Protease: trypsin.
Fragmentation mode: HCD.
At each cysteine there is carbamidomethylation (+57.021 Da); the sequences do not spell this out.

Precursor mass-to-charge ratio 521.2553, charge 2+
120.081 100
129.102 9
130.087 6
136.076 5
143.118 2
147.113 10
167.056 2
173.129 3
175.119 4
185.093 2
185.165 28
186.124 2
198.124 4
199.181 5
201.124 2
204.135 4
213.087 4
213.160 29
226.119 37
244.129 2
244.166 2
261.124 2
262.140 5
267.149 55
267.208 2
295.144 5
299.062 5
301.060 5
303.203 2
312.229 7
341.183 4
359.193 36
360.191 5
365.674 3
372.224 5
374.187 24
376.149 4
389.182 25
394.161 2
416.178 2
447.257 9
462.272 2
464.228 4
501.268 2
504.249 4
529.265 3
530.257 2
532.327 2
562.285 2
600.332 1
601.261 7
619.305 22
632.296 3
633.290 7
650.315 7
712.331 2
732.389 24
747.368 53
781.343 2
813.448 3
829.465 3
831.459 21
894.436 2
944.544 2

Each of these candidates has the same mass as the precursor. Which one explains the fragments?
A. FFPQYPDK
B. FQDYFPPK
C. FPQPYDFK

Candidate A.

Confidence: confident, 99%
Fragment assignments: {"120.081": "immonium F", "129.102": "y1-H2O", "130.087": "y1-NH3", "136.076": "immonium Y", "147.113": "y1", "185.093": "int PD-CO", "198.124": "int PQ-CO", "213.087": "int PD", "226.119": "int PQ", "244.129": "y2-H2O", "261.124": "int YP", "262.140": "y2", "267.149": "a2", "295.144": "b2", "341.183": "y3-H2O", "359.193": "y3", "365.674": "y6-NH3^2", "374.187": "y6^2", "376.149": "int YPD", "389.182": "int PQY", "504.249": "y4-H2O", "601.261": "int PQYPD", "633.290": "y5-NH3", "650.315": "y5", "747.368": "y6", "894.436": "y7"}